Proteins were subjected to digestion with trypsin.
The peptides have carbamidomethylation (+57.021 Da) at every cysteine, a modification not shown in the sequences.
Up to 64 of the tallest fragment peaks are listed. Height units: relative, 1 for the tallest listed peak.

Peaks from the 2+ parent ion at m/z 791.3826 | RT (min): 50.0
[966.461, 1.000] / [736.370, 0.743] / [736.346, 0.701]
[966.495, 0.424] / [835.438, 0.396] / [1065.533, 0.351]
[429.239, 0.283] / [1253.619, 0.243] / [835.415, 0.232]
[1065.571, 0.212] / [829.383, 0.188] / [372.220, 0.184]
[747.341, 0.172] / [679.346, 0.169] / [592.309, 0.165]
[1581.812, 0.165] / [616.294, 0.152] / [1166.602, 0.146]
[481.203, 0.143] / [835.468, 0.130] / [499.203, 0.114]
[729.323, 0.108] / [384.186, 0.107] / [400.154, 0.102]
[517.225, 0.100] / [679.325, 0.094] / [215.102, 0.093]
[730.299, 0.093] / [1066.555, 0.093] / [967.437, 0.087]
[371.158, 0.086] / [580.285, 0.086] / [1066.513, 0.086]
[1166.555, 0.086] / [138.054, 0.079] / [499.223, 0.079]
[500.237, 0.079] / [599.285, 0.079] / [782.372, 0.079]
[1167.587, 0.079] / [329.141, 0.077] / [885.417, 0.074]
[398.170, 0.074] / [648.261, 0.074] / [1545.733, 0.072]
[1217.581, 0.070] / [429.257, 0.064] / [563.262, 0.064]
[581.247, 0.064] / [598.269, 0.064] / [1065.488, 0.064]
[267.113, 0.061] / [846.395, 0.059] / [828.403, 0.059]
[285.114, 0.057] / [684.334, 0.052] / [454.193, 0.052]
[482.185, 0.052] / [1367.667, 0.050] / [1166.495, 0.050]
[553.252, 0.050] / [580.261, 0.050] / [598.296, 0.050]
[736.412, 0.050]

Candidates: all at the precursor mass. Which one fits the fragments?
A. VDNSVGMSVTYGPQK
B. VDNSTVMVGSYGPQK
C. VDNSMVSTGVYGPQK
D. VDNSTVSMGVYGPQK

Option B. Matched ions (b and y): 9 for A, 18 for B, 9 for C and 13 for D.

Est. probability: 99%
Fragment assignments:
- y3, 372.220
- y4, 429.239
- y5, 592.309
- y6, 679.346
- y7, 736.370
- y8, 835.438
- y9, 966.461
- y10, 1065.533
- y11, 1166.602
- y12, 1253.619
- y13, 1367.667
- y13^2, 684.334
- b2, 215.102
- b3, 329.141
- b5, 517.225
- b6, 616.294
- b7, 747.341
- b8, 846.395
- b4-H2O, 398.170
- b5-H2O, 499.223
- b7-H2O, 729.323
- b7-NH3, 730.299
- b8-H2O, 828.403
- b8-NH3, 829.383
- b9-H2O, 885.417
- precursor-H2O^2, 782.372